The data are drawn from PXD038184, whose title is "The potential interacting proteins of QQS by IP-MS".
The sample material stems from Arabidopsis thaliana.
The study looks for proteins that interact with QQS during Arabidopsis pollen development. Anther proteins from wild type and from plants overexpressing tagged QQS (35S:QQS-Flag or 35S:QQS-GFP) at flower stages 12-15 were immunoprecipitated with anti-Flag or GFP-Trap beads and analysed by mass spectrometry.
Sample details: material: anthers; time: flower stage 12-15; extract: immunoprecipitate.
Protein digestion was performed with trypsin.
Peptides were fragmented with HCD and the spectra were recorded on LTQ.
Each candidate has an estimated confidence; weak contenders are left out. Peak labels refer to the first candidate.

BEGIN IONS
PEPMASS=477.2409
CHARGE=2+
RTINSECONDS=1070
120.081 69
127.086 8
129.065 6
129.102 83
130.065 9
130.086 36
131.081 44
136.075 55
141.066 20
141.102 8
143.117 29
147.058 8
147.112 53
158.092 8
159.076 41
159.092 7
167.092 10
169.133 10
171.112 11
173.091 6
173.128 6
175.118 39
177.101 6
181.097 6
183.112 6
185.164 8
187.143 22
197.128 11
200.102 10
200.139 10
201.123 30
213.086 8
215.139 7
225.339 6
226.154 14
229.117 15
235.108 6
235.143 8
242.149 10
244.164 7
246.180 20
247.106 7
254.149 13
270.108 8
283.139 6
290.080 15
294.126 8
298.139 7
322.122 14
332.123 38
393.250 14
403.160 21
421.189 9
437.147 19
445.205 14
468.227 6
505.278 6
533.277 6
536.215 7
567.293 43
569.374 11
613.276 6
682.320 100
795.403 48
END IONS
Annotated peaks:
m/z 120.081: imm. F
m/z 129.102: y1-18
m/z 130.086: y1-17
m/z 131.081: a2
m/z 141.066: b2-18
m/z 147.112: y1
m/z 159.076: b2
m/z 187.143: int. TI-28
m/z 197.128: int. TI-18
m/z 201.123: int. ID-28
m/z 215.139: int. TI
m/z 229.117: int. ID
m/z 244.164: a3
m/z 246.180: y2
m/z 254.149: b3-18
m/z 290.080: int. DC[Propionamide]
m/z 294.126: int. C[Propionamide]F-28
m/z 322.122: int. C[Propionamide]F
m/z 393.250: y3
m/z 403.160: int. IDC[Propionamide]
m/z 421.189: int. C[Propionamide]FV
m/z 437.147: int. DC[Propionamide]F
m/z 536.215: int. DC[Propionamide]FV
m/z 567.293: y4
m/z 682.320: y5
m/z 795.403: y6
Ranked matches:
1. GTIDC[Propionamide]FVK: fairly confident
Modified residues: propionamide on C5; Molecular formula: C42H68N10O13S; Calculated monoisotopic mass: 952.4688 Da; Mass error: -1.6 ppm; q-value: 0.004; Organism: Arabidopsis thaliana; Measured neutral mass: 952.467 Da; Order taken from the database: G1-T2